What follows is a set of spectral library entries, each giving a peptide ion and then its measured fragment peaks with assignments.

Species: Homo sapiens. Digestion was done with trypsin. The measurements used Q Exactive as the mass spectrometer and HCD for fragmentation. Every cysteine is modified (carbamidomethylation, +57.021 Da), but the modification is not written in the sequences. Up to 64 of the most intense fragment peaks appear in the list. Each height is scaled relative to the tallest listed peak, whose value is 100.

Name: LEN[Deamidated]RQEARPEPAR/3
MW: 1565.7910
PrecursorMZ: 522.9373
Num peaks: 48
112.0863 2 imm(R-NH3)
129.1023 5
130.7742 1
147.1116 2
158.0911 2 y1-NH3+
175.1189 9 y1+
211.1187 1
215.1390 7 a2+
243.1340 3 b2+
246.1797 2
277.1538 2
285.1535 2 y5++
343.2090 6 y3+
378.6913 2
398.7245 43 y7++
403.8860 18 y10+++
412.5464 2
426.8921 4
427.2261 5
436.2252 2
436.5535 5
442.2284 100 y11+++
485.2405 4 y12+++
491.7377 2
496.5995 1
499.7550 7 b8++
511.2606 4
511.5932 6
514.2650 2 b4+
516.9365 4 parent-H2O+++
517.2645 7 parent-NH3+++
527.2766 4 y9++
529.2318 3
569.3046 10 y5+
596.8140 2 y10-NH3++
598.8056 2
612.8002 7 b10++
653.8385 3 y11-H2O++
654.3250 13 y11-NH3++
662.8379 3 y11++
682.8495 3
688.3529 2
696.8438 7 b12++
705.8533 2
710.3326 1
718.8431 8 y12-NH3++
743.3661 2 a6+
771.3626 16 b6+
Assignment confidence: high